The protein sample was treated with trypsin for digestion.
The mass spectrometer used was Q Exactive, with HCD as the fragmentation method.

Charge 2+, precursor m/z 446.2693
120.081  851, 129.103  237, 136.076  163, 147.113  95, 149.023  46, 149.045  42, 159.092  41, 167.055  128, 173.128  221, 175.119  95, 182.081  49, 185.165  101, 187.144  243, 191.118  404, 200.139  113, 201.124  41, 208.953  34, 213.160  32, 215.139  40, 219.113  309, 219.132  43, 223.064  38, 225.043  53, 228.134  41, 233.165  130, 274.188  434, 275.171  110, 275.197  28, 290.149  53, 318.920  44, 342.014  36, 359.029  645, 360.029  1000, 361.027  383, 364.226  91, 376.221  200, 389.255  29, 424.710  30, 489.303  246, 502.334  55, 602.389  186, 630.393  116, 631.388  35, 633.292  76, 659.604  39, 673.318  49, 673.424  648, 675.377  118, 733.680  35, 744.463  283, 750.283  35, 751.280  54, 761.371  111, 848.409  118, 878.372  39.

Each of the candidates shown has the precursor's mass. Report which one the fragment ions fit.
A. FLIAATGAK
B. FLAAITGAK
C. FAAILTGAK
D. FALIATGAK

C fits best. Matched b and y ion counts: 5 for A, 6 for B, 9 for C and 6 for D.

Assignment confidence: 99%
Peaks accounted for: F immonium = 120.081, y1-H2O = 129.103, y1 = 147.113, a2 = 191.118, y2-H2O = 200.139, y2-NH3 = 201.124, b2 = 219.113, y3 = 275.171, b3 = 290.149, y8-NH3++ = 364.226, y4 = 376.221, y5 = 489.303, y6 = 602.389, y7 = 673.424, y8 = 744.463